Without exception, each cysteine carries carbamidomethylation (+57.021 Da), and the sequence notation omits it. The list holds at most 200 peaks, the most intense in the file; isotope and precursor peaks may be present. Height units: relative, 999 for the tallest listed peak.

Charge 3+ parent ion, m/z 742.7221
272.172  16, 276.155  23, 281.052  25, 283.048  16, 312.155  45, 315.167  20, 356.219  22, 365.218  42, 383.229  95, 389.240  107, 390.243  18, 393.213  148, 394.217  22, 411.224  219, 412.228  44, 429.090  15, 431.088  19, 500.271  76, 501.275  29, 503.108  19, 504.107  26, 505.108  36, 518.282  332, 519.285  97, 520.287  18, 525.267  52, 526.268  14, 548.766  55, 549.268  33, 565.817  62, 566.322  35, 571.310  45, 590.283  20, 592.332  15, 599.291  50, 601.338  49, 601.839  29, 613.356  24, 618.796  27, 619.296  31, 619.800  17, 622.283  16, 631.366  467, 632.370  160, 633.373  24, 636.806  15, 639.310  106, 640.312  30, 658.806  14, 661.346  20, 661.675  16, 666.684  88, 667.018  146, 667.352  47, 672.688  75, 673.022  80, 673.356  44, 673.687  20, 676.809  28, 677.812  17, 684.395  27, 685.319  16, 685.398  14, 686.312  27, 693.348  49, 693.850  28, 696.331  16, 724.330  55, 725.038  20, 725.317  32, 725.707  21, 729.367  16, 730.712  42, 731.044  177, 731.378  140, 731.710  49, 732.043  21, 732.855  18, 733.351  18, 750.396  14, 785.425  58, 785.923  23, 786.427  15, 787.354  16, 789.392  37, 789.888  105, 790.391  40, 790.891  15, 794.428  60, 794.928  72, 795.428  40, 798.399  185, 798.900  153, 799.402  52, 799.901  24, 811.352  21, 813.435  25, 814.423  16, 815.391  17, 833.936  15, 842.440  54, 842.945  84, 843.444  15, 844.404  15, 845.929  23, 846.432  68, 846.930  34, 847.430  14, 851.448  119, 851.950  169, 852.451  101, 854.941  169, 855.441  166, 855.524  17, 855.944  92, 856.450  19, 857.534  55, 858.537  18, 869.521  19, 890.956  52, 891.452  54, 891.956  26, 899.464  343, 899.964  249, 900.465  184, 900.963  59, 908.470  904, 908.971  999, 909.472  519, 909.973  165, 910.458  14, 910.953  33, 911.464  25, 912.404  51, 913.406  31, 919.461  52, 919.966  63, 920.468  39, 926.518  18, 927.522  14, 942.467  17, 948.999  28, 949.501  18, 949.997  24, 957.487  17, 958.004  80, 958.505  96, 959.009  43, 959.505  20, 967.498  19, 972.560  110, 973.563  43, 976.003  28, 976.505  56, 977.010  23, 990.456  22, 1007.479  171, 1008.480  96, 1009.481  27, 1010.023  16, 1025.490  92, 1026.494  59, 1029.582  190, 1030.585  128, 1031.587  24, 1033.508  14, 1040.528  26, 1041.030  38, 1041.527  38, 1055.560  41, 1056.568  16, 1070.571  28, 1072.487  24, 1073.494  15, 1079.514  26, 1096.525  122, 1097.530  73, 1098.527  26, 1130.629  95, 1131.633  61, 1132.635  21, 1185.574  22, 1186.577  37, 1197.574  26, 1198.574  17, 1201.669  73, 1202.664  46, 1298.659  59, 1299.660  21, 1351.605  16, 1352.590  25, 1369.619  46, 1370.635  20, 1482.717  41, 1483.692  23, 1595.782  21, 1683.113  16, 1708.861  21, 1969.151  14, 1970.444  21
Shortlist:
- (-17.03)-QVTVNNGDTIATGDLLIEIEK (very high, 99%)
Mods: cyclisation to pyroglutamate on the N-terminus
Molecular formula: C96H160N24O36
Precursor mass error: +0.8 ppm
Protein: Pyruvate carboxylase (pycA, A0A0H3JRU9)
Position in protein: 1127-1147
Organism: Staphylococcus aureus
Precursor neutral mass: 2225.144 Da
Order taken from the database: Q1-V2, E20-K21
Annotated peaks:
y2: 276.16
y3: 389.24
y4: 518.28
y5: 631.37
y7: 857.53
y8: 972.56
y9: 1029.58
y10: 1130.63
y10^2+: 565.82
y11: 1201.67
y11^2+: 601.34
y15^2+: 794.43
y16^2+: 851.45
y17^2+: 908.47
y18^2+: 958.00
y19^3+: 672.69
b3: 312.16
b4: 411.22
b5: 525.27
b6: 639.31
b7: 696.33
b8: 811.35
b9: 912.40
b10: 1025.49
b11: 1096.53
b12: 1197.57
b14: 1369.62
b15: 1482.72
b16: 1595.78
b17: 1708.86
y4-18: 500.27
y5-18: 613.36
y11-18^2+: 592.33
y15-18^2+: 785.43
y16-18^2+: 842.44
y17-18^2+: 899.46
y18-18^2+: 949.00
b4-18: 393.21
b6-17: 622.28
b10-18: 1007.48
b14-18: 1351.61
b14-17: 1352.59
a4: 383.23
int. TVN: 315.17
int. LIE: 356.22
y3 isotope: 390.24
b4-18 isotope: 394.22
b4 isotope: 412.23
y4-18 isotope: 501.28
y4 isotope: 519.29
y4 2nd isotope: 520.29
b5 isotope: 526.27
y10^2+ isotope: 566.32
y11^2+ isotope: 601.84
y5 isotope: 632.37
y5 2nd isotope: 633.37
b6 isotope: 640.31
y19^3+ isotope: 673.02
y19^3+ 2nd isotope: 673.36
y19^3+ 3rd isotope: 673.69
y15-18^2+ isotope: 785.92
y15-18^2+ 2nd isotope: 786.43
y15^2+ isotope: 794.93
y15^2+ 2nd isotope: 795.43
y16-18^2+ isotope: 842.95
y16-18^2+ 2nd isotope: 843.44
y16^2+ isotope: 851.95
y16^2+ 2nd isotope: 852.45
y7 isotope: 858.54
y17-18^2+ isotope: 899.96
y17-18^2+ 2nd isotope: 900.47
y17-18^2+ 3rd isotope: 900.96
y17^2+ isotope: 908.97
y17^2+ 2nd isotope: 909.47
y17^2+ 3rd isotope: 909.97
b9 isotope: 913.41
y18-18^2+ isotope: 949.50
y18-18^2+ 2nd isotope: 950.00
y18^2+ isotope: 958.51
y18^2+ 2nd isotope: 959.01
y18^2+ 3rd isotope: 959.51
y8 isotope: 973.56
b10-18 isotope: 1008.48
b10-18 2nd isotope: 1009.48
b10 isotope: 1026.49
y9 isotope: 1030.59
y9 2nd isotope: 1031.59
b11 isotope: 1097.53
b11 2nd isotope: 1098.53
y10 isotope: 1131.63
y10 2nd isotope: 1132.64
b12 isotope: 1198.57
y11 isotope: 1202.66

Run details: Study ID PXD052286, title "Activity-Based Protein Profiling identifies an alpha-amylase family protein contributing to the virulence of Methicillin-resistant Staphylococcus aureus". The sample was sourced from Staphylococcus aureus. Sample conditions: strain: USA300 JE2; material: cells; medium: tryptic soy agar with 100 mM MgCl2; time: 24 h growth; extract: streptavidin enrichment of probe-labelled proteins. The protein sample was treated with trypsin for digestion. Measured on LTQ Orbitrap (CID).